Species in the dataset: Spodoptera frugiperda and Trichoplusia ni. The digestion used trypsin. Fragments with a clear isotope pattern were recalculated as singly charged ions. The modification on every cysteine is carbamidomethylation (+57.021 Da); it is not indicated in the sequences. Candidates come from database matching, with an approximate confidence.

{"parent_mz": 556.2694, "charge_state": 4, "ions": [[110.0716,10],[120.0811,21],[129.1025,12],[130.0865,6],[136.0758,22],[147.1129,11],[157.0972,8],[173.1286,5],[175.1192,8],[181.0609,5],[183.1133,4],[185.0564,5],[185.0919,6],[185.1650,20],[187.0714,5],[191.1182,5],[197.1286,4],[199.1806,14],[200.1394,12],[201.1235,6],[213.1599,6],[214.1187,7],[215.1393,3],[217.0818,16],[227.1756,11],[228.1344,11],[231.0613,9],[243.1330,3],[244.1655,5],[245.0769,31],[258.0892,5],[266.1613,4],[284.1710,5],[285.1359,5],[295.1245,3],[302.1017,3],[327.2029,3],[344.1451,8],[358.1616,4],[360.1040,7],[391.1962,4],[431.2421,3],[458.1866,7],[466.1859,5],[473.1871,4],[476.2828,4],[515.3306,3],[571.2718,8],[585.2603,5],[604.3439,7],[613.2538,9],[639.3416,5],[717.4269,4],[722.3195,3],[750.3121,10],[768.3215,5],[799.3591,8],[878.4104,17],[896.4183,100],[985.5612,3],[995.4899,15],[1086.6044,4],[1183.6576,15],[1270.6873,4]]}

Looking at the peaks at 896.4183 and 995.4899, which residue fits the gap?
The two peaks differ by 99.0716; this matches valine (V), residue mass 99.0684.

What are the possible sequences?
DEVNLADDEIIVPCAHFHK
Chance of being right: 0.99
Lower-ranked matches: none

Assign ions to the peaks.
| m/z | ion |
|---|---|
| 896.4183 | y7 |
| 245.0769 | b2 |
| 120.0811 | immonium F |
| 185.1650 | IV-CO internal |
| 217.0818 | a2 |
| 995.4899 | y8 |
| 199.1806 | II-CO internal |
| 200.1394 | NL-CO internal |
| 129.1025 | y1-H2O |
| 227.1756 | II internal |
| 147.1129 | y1 |
| 228.1344 | NL internal |
| 750.3121 | PCAHFH internal |
| 110.0716 | immonium H |
| 613.2538 | PCAHF internal |
| 231.0613 | DD internal |
| 571.2718 | b5 |
| 799.3591 | y6 |
| 344.1451 | b3 |
| 360.1040 | DDE internal |
| 458.1866 | b4 |
| 214.1187 | VN internal |
| 213.1599 | IV internal |
| 130.0865 | y1-NH3 |
| 639.3416 | y5 |
| 284.1710 | y2 |
| 285.1359 | HF internal |
| 258.0892 | PC internal |
| 466.1859 | PCAH internal |
| 187.0714 | AD internal |
| 197.1286 | VP internal |
| 358.1616 | DEI internal |
| 266.1613 | y2-H2O |
| 473.1871 | DDEI internal |
| 215.1393 | EI-CO internal |
| 243.1330 | EI internal |
| 431.2421 | y3 |
| 327.2029 | VNL internal |

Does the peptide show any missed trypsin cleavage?
None were missed.

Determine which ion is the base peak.
m/z: 896.4183 | Ion: y7 | Description: the last 7 residues (PCAHFHK), charge 1+

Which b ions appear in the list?
b2, b3, b4 and b5.